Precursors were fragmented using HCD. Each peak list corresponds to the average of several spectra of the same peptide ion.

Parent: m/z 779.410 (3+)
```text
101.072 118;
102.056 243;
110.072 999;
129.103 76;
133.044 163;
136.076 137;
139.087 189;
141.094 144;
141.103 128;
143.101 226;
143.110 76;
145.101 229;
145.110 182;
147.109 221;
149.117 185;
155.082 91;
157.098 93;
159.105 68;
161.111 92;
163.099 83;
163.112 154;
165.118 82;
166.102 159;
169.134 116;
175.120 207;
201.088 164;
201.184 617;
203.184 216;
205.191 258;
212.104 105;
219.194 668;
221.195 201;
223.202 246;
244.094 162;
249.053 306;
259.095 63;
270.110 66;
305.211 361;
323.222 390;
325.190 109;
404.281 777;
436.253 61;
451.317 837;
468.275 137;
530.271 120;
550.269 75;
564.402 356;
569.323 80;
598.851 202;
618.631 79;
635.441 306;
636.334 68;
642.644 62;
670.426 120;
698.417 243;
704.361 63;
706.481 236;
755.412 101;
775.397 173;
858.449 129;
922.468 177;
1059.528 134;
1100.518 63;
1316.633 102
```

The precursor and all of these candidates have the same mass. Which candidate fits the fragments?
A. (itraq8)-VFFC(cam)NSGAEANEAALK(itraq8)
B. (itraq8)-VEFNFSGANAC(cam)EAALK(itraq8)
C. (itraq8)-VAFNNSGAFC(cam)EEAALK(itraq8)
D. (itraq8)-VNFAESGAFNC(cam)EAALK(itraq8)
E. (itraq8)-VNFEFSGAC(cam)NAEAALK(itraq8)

A fits best.

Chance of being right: 0.99
Peak labels: imm. E = 102.056 | imm. C(cam) = 133.044 | intact tag = 305.211 | b1 = 404.281 | y1 = 451.317 | y2 = 564.402 | y3 = 635.441 | a3 = 670.426 | b3 = 698.417 | y4 = 706.481 | b4 = 858.449 | b6 = 1059.528 | b9 = 1316.633